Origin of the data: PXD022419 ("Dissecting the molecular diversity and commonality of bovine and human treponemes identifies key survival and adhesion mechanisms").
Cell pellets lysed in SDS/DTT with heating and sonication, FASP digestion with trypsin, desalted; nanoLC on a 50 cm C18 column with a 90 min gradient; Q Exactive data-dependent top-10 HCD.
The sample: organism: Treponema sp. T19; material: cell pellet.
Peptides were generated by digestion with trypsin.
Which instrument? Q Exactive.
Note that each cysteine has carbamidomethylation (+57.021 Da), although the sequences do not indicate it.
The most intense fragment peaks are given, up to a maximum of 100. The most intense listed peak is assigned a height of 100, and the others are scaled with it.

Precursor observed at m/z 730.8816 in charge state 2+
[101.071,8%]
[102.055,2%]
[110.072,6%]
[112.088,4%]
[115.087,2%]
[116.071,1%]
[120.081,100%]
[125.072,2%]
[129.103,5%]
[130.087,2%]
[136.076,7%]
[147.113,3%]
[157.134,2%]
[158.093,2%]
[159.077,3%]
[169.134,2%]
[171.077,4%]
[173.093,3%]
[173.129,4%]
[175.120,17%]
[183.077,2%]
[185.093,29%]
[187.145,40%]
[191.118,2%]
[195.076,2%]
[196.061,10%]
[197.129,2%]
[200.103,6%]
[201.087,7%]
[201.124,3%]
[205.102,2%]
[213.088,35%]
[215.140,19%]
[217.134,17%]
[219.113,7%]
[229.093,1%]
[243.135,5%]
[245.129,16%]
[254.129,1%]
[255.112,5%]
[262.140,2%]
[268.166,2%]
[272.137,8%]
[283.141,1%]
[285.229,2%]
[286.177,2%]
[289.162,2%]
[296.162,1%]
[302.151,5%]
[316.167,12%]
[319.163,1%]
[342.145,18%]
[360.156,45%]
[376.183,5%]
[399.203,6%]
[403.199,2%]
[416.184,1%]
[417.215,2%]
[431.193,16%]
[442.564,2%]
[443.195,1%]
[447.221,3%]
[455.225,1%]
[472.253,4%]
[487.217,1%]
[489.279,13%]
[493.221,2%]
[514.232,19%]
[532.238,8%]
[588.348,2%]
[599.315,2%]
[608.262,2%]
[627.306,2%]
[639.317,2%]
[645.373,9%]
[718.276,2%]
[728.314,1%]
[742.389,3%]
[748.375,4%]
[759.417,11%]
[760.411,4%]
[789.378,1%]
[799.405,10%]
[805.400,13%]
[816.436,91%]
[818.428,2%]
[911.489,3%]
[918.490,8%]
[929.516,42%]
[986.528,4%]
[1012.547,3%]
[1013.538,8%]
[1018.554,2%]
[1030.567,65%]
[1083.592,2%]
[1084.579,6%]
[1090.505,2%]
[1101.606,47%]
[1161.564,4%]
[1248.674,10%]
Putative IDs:
  DPFATIGNGVSLNR: 0.99
Molecular formula: C63H101N19O21 | Error: +4.6 ppm | Explained intensity: 81% | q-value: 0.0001 | Protein: Arginine deiminase (arcA, A0AA87TEY8) | Position in protein: 162-175 | Neutral mass: 1459.749 Da
Peaks accounted for:
mz,ion
120.081,immonium F
816.436,y_8
1030.567,y_10
1101.606,y_11
360.156,b_3
929.516,y_9
187.145,int TI-CO
213.088,b_2
185.093,a_2
514.232,b_5-H2O
215.140,int TI
342.145,b_3-H2O
175.120,y_1
217.134,int PF-CO
245.129,int PF
431.193,b_4
489.279,y_4
316.167,int PFA
759.417,y_7
1248.674,y_12
799.405,y_8-NH3
645.373,y_6
532.238,b_5
272.137,y_2-NH3
1013.538,y_10-NH3
219.113,int FA
1084.579,y_11-NH3
472.253,y_4-NH3
112.088,immonium R-NH3
173.129,int SL-CO
742.389,y_7-NH3
201.124,int SL
1012.547,y_10-H2O
173.093,int AT
588.348,y_5
191.118,int FA-CO
1083.592,y_11-H2O
289.162,y_2
268.166,int ATI-H2O
417.215,int PFAT
195.076,b_2-H2O
286.177,int ATI
158.093,y_1-NH3
197.129,int TI-H2O
403.199,a_4
229.093,int GNG